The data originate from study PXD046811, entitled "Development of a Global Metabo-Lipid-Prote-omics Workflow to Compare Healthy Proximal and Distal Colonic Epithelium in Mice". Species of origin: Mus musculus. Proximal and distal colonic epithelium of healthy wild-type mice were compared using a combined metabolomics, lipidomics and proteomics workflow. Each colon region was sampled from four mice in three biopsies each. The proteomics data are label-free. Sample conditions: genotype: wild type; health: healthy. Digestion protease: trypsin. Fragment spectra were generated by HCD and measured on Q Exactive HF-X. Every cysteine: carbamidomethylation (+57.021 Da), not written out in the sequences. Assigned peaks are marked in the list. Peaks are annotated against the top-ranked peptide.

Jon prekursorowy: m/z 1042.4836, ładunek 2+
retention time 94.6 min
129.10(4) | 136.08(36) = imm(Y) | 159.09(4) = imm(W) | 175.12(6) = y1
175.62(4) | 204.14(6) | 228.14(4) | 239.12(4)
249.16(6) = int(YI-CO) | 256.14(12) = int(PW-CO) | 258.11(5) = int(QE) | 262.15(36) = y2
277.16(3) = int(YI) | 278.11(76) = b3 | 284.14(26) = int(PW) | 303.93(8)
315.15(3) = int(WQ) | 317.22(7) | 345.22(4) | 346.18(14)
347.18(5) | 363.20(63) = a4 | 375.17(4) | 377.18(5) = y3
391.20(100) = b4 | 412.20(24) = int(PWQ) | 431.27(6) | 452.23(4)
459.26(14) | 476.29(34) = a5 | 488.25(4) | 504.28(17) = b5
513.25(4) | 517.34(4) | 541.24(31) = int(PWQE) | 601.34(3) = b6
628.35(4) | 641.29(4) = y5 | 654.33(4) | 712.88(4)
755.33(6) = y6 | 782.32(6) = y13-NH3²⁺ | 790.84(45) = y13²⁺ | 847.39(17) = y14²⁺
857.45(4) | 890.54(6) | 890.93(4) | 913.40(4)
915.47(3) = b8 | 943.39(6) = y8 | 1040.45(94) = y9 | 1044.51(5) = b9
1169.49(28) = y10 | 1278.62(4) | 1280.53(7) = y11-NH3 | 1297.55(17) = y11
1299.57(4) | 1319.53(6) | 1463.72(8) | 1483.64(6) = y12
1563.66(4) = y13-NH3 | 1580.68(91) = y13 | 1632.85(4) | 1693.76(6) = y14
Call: GGYILPWQEPGMNTYDSR
Probability: 99%
Modifications: none
Theoretical neutral mass: 2082.9469 Da
Mass error: +2.7 ppm
Matched intensity: 84%
Protein match: Sucrase-isomaltase, intestinal (Mgam2-ps, A0A571BDS5)
Location: 1674-1691
Protein's organism: Mus musculus
Measured neutral mass: 2082.953 Da
Stretches of unproven order: G1-Y3, G11-M12, T14-Y15